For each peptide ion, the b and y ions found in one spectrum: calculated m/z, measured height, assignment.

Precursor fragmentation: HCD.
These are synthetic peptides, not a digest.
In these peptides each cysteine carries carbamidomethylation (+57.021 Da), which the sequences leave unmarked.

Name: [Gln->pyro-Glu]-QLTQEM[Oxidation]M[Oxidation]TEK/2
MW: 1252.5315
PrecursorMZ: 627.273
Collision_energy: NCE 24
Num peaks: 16
147.113 180 y1
225.123 60 b2
276.155 110 y2
326.171 250 b3
377.203 150 y3
454.230 140 b4
464.691 450 y7(2+)
515.215 999 y8(2+)
524.238 190 y4
583.272 170 b5
671.274 519 y5
730.308 100 b6
800.316 739 y6
877.343 40 b7
928.375 200 y7
978.391 30 b8

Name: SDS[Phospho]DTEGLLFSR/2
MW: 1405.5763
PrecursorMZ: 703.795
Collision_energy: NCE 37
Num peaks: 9
175.119 579 y1
262.151 320 y2
409.219 420 y3
522.303 549 y4
635.388 190 y5
692.409 999 y6
821.452 609 y7
922.499 599 y8
1037.526 220 y9

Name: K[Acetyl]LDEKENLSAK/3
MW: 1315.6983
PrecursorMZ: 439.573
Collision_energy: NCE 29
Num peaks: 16
147.113 619 y1
218.150 150 y2
284.197 270 b2
305.182 270 y3
395.227 280 y7(2+)
399.224 260 b3
418.266 90 y4
450.227 30 b7(2+)
459.748 320 y8(2+)
517.262 999 y9(2+)
528.266 40 b4
532.309 240 y5
573.804 759 y10(2+)
661.352 320 y6
789.446 110 y7
1033.516 40 y9

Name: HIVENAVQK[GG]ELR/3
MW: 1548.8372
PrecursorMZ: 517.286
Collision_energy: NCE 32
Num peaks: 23
175.119 130 y1
240.134 30 b4(2+)
251.150 220 b2
288.203 140 y2
297.156 50 b5(2+)
332.674 50 b6(2+)
350.219 110 b3
382.208 20 b7(2+)
394.225 40 y5(2+)
417.246 170 y3
443.759 40 y6(2+)
479.261 320 b4
593.304 529 b5
650.354 30 y10(2+)
659.383 450 y4
664.341 899 b6
763.410 110 b7
787.442 999 y5
886.510 160 y6
891.468 40 b8
957.548 20 y7
1071.591 20 y8
1200.633 20 y9

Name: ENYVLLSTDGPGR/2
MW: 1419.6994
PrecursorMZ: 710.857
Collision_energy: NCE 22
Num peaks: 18
175.119 42 y1
244.093 187 b2
329.193 42 y3
386.215 166 y4
407.156 375 b3
501.242 125 y5
506.225 291 b4
589.314 62 y11(2+)
602.289 354 y6
619.309 229 b5
646.336 42 y12(2+)
689.321 999 y7
732.393 187 b6
802.405 728 y8
819.425 42 b7
915.489 812 y9
1014.558 250 y10
1177.621 125 y11

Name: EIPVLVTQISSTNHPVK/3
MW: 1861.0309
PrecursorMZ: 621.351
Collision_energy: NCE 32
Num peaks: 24
147.113 160 y1
243.134 270 b2
246.181 30 y2
343.234 400 y3
391.711 50 y7(2+)
435.227 130 y8(2+)
480.293 90 y4
491.769 40 y9(2+)
555.799 50 y10(2+)
594.336 100 y5
606.323 250 y11(2+)
655.857 140 y12(2+)
695.383 170 y6
712.399 400 y13(2+)
752.455 40 b7
761.933 100 y14(2+)
782.416 370 y7
810.459 350 y15(2+)
869.448 999 y8
982.532 420 y9
1110.590 150 y10
1211.638 340 y11
1310.706 110 y12
1423.790 50 y13

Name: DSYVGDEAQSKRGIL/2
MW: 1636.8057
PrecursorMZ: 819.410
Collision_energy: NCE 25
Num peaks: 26
203.066 30 b2
366.130 609 b3
458.309 110 y4
465.198 220 b4
501.291 140 y9(2+)
522.219 70 b5
558.804 60 y10(2+)
586.404 50 y5
587.315 450 y11(2+)
636.849 559 y12(2+)
637.246 110 b6
668.810 150 b12(2+)
673.436 250 y6
697.321 110 b13(2+)
718.381 410 y13(2+)
753.863 549 b14(2+)
761.897 759 y14(2+)
766.289 60 b7
801.494 150 y7
837.326 50 b8
872.531 270 y8
965.385 40 b9
1001.574 320 y9
1116.601 130 y10
1173.622 999 y11
1272.691 250 y12

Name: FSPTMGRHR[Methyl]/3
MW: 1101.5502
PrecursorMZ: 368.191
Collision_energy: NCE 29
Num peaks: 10
189.135 260 y1
235.108 100 b2
326.194 50 y2
335.682 110 y5(2+)
386.206 430 y6(2+)
434.732 999 y7(2+)
478.248 330 y8(2+)
539.316 10 y4
670.357 20 y5
771.404 20 y6